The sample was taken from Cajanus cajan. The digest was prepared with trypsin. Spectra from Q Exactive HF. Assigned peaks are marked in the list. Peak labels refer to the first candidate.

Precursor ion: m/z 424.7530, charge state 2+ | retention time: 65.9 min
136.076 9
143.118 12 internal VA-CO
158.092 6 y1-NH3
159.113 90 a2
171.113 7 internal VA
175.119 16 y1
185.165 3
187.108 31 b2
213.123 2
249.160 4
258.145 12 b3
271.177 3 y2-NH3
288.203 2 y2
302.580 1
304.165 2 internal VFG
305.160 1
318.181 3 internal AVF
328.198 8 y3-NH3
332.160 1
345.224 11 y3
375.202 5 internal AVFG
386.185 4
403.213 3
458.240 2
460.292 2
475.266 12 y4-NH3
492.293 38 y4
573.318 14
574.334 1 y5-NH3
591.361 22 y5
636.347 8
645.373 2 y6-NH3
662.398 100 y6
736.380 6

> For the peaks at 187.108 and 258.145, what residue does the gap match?
The observed gap, 71.037, agrees with the residue mass of alanine (A), 71.037.

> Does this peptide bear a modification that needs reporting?
No modification to report.

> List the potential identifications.
SVAVFGIR - confident

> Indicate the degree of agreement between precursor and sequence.
The m/z calculates to 424.7531, so the error is -0.2 ppm.

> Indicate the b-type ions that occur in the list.
b2 and b3.

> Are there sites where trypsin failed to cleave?
The peptide contains none.